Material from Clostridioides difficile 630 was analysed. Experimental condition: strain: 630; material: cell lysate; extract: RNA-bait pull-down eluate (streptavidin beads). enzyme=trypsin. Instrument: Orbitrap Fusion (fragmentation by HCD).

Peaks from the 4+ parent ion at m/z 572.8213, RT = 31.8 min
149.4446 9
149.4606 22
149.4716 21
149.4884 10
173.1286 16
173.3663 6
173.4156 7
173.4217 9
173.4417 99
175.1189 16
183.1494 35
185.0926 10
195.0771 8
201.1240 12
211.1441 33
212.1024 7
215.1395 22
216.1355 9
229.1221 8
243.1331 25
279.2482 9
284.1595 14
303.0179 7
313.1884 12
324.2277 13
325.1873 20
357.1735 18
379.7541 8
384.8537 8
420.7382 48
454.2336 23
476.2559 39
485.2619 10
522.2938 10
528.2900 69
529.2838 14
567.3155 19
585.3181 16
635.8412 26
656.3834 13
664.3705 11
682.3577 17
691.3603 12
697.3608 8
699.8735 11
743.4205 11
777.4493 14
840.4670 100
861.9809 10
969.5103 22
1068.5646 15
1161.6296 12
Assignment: IENPLPLLQTTVEPSKPQQR, probability 99%
Modified residues: none; Molecular formula: C101H170N28O32; Theoretical neutral mass: 2287.2536 Da; Precursor mass error: +1.1 ppm; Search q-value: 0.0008; Precursor neutral mass: 2287.256 Da; Order not fixed by the main ion series: I1-E2, P17-Q19
Peak labels: y7 = 840.4670, y4 = 528.2900, y7++ = 420.7382, y8-H2O++ = 476.2559, internal PL-CO = 183.1494, internal PL = 211.1441, y11++ = 635.8412, b2 = 243.1331, b4 = 454.2336, a2 = 215.1395, y8 = 969.5103, internal NPL = 325.1873, b5 = 567.3155, b3 = 357.1735, y10++ = 585.3181, internal TV-CO = 173.1286, y1 = 175.1189, y9 = 1068.5646, b7 = 777.4493, y5 = 656.3834, internal LPL = 324.2277, internal PSK = 313.1884, y12-NH3++ = 691.3603, internal TV = 201.1240, y12++ = 699.8735, y6 = 743.4205, b6 = 664.3705, internal PS = 185.0926, y8++ = 485.2619, internal SK = 216.1355, internal NP = 212.1024